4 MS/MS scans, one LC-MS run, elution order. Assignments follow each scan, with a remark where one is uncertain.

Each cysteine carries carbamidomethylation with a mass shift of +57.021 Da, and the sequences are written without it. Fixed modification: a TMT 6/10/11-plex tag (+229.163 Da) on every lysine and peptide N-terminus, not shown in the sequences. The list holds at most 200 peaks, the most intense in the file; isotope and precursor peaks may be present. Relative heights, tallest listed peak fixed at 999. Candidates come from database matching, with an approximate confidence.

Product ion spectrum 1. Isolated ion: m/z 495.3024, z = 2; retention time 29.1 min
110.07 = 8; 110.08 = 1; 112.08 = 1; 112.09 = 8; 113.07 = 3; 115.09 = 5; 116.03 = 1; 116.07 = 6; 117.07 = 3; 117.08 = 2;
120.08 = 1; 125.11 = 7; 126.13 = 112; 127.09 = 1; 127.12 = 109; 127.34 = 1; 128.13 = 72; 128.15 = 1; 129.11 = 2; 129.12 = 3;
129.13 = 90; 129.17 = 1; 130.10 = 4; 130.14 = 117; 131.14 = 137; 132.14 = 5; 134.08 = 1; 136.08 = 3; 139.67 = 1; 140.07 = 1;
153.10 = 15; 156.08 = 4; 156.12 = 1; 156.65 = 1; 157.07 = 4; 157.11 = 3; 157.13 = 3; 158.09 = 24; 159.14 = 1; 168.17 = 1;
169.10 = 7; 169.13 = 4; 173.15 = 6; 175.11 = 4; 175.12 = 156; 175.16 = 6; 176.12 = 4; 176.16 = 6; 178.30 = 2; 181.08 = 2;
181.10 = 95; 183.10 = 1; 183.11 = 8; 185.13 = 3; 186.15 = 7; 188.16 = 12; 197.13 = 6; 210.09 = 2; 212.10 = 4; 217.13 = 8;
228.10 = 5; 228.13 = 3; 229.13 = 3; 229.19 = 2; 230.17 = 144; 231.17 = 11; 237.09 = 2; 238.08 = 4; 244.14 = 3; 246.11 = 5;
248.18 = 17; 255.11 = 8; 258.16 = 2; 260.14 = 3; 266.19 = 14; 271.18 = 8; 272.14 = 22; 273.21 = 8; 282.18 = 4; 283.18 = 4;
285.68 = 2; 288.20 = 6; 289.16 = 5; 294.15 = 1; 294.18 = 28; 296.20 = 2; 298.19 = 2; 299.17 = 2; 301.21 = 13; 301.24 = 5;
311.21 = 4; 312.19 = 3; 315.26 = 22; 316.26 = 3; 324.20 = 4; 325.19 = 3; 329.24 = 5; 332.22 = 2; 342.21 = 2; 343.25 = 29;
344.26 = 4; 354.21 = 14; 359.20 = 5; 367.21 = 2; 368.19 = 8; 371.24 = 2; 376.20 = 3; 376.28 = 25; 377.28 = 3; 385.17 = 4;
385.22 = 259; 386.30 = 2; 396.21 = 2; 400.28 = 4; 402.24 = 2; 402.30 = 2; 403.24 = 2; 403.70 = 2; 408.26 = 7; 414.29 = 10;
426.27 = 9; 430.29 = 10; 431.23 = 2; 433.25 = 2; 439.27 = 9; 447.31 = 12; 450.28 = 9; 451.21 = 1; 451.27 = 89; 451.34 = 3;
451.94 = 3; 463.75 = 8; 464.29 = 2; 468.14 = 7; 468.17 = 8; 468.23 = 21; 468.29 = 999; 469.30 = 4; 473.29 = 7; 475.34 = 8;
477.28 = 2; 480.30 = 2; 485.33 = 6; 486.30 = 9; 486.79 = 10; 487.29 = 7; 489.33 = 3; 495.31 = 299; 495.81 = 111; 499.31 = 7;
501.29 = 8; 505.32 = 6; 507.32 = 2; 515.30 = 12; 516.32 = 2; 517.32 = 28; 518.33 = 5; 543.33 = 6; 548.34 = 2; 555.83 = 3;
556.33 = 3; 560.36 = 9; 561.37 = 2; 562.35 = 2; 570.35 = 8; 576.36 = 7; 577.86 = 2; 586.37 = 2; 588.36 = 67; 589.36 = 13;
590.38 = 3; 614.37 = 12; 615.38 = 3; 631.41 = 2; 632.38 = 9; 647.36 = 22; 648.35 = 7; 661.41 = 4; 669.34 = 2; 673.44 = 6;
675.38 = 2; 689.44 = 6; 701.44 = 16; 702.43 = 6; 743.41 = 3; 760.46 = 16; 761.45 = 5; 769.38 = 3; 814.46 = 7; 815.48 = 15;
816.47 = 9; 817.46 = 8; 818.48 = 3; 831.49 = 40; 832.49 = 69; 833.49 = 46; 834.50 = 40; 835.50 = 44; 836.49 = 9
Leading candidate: LSSAINR
ID confidence: highly likely
PTMs: only the fixed ones; Explained intensity: 37%; Bonds covered: 6 of 6; Source protein: Sphingomyelin phosphodiesterase 4 (Smpd4, Q6ZPR5)
Assigned peaks: 175.12 y1+; 289.16 y2+; 402.24 y3+; 343.25 b1+; 430.29 b2+; 517.32 b3+; 588.36 b4+; 701.44 b5+; 815.48 b6+; 157.11 y1-H2O+; 158.09 y1-NH3+; 272.14 y2-NH3+; 385.22 y3-NH3+; 499.31 b3-H2O+; 570.35 b4-H2O+; 315.26 a1+; 489.33 a3+; 560.36 a4+; 673.44 a5+; 486.79 precursor-NH3++; 228.10 SSA-H2O internal; 246.11 SSA internal; 299.17 AIN internal; 112.09 imm R-NH3; 129.11 imm R; 230.17 tag ion; 126.13 reporter ion; 127.12 reporter ion; 128.13 reporter ion; 129.13 reporter ion; 130.14 reporter ion; 131.14 reporter ion; 132.14 reporter ion 13C; 176.12 y1+ 13C; 231.17 tag ion 13C; 316.26 a1+ 13C; 344.26 b1+ 13C; 487.29 precursor-NH3++ 13C; 518.33 b3+ 13C; 561.37 a4+ 13C; 589.36 b4+ 13C

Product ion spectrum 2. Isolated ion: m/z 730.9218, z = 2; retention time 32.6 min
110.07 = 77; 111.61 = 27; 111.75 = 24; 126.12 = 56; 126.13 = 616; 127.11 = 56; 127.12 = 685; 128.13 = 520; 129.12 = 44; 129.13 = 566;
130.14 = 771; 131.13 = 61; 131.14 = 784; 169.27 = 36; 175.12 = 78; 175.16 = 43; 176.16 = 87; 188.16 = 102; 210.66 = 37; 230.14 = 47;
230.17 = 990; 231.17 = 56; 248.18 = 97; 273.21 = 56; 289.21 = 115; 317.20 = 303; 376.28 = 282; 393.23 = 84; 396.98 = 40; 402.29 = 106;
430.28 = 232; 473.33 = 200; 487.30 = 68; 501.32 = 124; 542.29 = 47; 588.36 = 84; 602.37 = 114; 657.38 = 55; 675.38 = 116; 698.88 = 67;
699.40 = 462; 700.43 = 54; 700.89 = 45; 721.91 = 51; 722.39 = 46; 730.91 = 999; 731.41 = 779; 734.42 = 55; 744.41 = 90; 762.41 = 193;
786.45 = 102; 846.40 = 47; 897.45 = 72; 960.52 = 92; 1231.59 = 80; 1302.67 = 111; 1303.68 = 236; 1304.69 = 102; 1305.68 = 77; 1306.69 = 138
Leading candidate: SLASSSPPEK
ID confidence: highly likely
PTMs: only the fixed ones; Explained intensity: 63%; Bonds covered: 8 of 9; Source protein: Putative Polycomb group protein ASXL3 (Asxl3, Q8C4A5)
Assigned peaks: 376.28 y1+; 602.37 y3+; 786.45 y5+; 960.52 y7+; 317.20 b1+; 430.28 b2+; 501.32 b3+; 588.36 b4+; 675.38 b5+; 762.41 b6+; 487.30 y2-H2O+; 657.38 b5-H2O+; 744.41 b6-H2O+; 289.21 a1+; 402.29 a2+; 473.33 a3+; 734.42 a6+; 721.91 precursor-H2O++; 230.17 tag ion; 126.12 reporter ion; 126.13 reporter ion; 127.12 reporter ion; 128.13 reporter ion; 129.13 reporter ion; 130.14 reporter ion; 131.14 reporter ion; 231.17 tag ion 13C

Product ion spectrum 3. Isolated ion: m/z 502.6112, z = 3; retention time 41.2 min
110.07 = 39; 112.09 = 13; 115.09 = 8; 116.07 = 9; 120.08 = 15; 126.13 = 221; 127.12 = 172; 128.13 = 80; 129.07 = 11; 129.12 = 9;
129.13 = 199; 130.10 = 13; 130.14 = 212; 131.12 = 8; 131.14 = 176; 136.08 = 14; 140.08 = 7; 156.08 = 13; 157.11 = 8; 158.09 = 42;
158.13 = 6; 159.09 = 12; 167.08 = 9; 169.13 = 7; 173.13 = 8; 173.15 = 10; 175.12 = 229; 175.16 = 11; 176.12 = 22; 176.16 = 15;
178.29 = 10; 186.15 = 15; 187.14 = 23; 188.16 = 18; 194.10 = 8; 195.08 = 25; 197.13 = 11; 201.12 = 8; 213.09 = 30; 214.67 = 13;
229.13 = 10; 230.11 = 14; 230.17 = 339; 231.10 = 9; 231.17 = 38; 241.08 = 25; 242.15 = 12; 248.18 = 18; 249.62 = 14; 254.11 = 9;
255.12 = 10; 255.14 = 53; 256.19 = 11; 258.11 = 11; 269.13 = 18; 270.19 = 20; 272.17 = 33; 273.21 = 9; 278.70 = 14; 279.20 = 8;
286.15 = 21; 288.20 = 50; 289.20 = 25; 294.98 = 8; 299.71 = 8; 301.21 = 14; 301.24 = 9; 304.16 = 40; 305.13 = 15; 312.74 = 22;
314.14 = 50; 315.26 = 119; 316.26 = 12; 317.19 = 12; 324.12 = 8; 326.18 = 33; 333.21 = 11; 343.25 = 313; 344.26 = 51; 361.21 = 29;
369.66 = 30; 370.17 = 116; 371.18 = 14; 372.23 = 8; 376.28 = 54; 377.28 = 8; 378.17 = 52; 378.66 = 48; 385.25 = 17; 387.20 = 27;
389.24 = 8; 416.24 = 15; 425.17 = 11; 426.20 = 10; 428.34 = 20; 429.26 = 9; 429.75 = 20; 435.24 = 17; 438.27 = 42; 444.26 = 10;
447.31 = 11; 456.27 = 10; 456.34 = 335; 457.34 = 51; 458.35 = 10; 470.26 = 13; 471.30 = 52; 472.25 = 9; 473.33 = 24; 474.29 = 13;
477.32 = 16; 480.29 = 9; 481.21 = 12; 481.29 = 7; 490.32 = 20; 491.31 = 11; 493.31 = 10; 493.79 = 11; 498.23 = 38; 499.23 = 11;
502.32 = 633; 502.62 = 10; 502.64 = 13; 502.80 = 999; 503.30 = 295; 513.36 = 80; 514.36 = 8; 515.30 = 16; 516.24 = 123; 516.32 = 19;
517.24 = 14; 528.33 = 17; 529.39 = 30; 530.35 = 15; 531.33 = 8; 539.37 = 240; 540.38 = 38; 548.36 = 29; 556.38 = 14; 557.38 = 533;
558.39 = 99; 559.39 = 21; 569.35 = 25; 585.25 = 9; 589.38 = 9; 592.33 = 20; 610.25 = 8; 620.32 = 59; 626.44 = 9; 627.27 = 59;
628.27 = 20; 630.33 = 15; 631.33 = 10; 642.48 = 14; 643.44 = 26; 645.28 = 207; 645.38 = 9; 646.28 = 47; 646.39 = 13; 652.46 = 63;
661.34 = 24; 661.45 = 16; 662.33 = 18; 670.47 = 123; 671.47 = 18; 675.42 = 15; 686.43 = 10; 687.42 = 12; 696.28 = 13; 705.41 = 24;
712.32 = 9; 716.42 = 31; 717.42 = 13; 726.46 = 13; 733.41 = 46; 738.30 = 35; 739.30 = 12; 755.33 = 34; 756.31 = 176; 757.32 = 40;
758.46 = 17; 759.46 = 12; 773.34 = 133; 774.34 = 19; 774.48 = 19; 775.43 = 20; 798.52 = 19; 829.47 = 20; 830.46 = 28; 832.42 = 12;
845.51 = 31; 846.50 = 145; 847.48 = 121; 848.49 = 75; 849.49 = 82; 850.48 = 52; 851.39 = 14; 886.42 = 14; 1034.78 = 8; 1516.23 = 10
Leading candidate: unassigned

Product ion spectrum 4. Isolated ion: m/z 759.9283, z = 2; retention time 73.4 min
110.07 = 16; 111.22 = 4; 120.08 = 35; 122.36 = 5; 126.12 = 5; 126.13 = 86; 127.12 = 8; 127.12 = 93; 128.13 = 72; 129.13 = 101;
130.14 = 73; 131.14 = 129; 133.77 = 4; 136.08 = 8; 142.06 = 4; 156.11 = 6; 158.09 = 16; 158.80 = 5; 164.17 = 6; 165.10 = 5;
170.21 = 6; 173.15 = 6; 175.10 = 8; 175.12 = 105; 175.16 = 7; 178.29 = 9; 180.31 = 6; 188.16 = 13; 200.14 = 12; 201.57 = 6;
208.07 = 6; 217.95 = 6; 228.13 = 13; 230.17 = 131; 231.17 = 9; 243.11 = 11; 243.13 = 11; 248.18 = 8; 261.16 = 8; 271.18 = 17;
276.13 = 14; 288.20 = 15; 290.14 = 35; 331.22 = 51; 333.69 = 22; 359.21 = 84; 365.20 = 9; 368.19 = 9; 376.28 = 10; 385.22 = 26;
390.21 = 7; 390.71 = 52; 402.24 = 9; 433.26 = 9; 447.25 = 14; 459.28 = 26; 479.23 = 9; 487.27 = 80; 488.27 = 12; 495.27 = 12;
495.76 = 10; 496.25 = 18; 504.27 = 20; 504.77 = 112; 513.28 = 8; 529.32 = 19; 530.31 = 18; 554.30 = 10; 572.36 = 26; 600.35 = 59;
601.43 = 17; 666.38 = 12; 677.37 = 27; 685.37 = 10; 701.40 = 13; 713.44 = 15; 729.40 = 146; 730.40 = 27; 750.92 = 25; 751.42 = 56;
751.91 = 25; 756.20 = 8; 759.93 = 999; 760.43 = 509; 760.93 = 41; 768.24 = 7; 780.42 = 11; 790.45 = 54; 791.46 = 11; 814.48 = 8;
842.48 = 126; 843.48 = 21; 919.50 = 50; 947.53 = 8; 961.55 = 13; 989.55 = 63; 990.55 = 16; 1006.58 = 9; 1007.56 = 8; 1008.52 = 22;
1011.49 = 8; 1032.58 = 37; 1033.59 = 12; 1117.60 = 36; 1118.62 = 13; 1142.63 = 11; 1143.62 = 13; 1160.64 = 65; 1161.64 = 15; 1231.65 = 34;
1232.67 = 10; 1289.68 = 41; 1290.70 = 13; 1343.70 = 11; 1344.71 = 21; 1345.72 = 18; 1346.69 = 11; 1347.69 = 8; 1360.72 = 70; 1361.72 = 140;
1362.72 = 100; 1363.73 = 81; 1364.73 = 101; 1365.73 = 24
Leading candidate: no peptide assigned

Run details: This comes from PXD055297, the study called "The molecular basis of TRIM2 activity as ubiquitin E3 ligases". The study's record names Homo sapiens and Mus musculus. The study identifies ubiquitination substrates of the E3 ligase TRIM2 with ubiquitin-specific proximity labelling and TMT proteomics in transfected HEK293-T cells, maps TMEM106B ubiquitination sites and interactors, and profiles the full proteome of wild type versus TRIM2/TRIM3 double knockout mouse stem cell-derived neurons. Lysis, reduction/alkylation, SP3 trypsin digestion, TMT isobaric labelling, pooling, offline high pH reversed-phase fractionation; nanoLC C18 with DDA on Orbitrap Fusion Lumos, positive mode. Sample conditions: method: TMT isobaric labelling, high pH reversed-phase fractionation, nanoLC-MS/MS DDA; fraction: fraction 11. Proteolysis: trypsin. Which fragmentation method? HCD.